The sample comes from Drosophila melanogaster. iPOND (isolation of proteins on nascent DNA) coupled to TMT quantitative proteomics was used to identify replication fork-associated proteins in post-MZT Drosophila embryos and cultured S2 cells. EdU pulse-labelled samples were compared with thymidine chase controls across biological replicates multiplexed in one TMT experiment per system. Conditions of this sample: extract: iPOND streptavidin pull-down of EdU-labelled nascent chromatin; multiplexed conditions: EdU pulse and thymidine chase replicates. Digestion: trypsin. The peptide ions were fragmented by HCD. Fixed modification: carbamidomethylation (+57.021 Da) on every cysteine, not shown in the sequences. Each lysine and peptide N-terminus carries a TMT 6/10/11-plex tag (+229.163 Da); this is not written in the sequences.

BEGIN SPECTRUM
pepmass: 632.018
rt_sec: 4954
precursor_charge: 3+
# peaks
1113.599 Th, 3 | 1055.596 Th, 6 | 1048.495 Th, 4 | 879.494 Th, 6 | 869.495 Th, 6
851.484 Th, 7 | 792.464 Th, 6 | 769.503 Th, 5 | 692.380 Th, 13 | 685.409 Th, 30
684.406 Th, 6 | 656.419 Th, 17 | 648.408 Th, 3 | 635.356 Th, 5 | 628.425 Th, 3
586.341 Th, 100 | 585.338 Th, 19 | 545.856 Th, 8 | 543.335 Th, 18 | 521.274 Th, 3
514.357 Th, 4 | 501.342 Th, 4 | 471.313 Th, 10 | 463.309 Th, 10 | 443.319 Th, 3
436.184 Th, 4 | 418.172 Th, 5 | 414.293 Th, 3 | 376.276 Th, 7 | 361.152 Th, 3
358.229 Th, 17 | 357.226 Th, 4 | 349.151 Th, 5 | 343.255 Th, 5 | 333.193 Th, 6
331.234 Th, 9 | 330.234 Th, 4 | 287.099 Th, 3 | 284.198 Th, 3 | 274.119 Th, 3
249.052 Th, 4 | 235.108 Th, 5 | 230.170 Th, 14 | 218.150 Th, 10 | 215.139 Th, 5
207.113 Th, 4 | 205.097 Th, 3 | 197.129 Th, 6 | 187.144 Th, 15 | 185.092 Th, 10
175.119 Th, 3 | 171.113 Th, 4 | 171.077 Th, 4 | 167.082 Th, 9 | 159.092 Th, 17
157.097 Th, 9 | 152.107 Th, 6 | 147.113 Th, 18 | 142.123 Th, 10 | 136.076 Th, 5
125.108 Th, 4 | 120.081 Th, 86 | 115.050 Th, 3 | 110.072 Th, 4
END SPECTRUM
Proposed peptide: LAELLGGGDFGGDSK, probability 99%
Monoisotopic mass: 1893.0249 Da; Intensity explained: 31%; Backbone bonds with an ion: 10 of 14; Protein: carboxylesterase (clt, Q9W2F4); Location: 251-265; Species: Drosophila melanogaster; Measured neutral mass: 1893.032 Da
What each peak is:
| m/z | ion |
|---|---|
| 120.081 | immonium F |
| 230.170 | tag ion |
| 284.198 | int LLG |
| 287.099 | int GGGD |
| 343.255 | b1 |
| 376.276 | y1 |
| 414.293 | b2 |
| 463.309 | y2 |
| 543.335 | b3 |
| 628.425 | a4 |
| 635.356 | y4 |
| 656.419 | b4 |
| 692.380 | y5 |
| 769.503 | b5 |
| 1055.596 | b9 |